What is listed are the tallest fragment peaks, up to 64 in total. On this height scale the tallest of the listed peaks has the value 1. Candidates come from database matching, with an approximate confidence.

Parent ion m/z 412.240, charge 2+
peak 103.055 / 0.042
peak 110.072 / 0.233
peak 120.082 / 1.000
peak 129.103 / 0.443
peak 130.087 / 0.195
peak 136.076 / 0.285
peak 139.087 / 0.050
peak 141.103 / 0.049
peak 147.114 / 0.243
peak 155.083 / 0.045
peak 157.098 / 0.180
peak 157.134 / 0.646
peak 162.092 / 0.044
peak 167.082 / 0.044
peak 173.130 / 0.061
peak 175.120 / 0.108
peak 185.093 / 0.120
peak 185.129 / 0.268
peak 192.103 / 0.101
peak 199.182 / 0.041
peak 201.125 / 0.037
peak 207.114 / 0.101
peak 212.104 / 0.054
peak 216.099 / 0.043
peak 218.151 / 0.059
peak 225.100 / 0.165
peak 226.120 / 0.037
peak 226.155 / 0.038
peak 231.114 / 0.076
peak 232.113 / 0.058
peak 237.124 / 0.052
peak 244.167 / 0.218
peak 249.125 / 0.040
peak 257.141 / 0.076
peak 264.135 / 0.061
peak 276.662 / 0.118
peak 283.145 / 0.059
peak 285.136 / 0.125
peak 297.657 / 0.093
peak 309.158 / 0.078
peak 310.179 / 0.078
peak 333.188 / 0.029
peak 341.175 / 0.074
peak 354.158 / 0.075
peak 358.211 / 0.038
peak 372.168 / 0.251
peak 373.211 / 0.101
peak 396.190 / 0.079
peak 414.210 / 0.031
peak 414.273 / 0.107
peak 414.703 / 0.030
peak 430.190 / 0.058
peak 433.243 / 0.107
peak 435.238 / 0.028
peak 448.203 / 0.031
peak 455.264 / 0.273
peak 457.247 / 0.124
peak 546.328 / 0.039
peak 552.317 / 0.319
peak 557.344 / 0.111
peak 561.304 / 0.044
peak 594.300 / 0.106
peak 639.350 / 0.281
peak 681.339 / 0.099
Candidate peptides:
1. ALSPPNPK, probability 0.99
Mods: none | Chemical formula: C37H62N10O11 | Calculated monoisotopic mass: 822.4600 Da | Matched intensity: 39% | Bonds covered: 6 of 7 | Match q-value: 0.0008 | Taxon: Candida albicans | Observed mass: 822.465 Da
Fragment matches:
| m/z | ion |
|---|---|
| 129.103 | y1-H2O |
| 130.087 | y1-NH3 |
| 147.114 | y1 |
| 157.134 | a2 |
| 185.129 | b2 |
| 226.155 | y2-H2O |
| 244.167 | y2 |
| 276.662 | y5++ |
| 309.158 | int. PPN |
| 358.211 | y3 |
| 396.190 | int. SPPN |
| 455.264 | y4 |
| 552.317 | y5 |
| 639.350 | y6 |

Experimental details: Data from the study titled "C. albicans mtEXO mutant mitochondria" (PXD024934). Derived from Candida albicans. Recorded for this sample: material: isolated mitochondria; extract: FASP trypsin digest. The protein sample was treated with trypsin for digestion. The spectra come from LTQ Orbitrap Elite, and fragmentation was by HCD.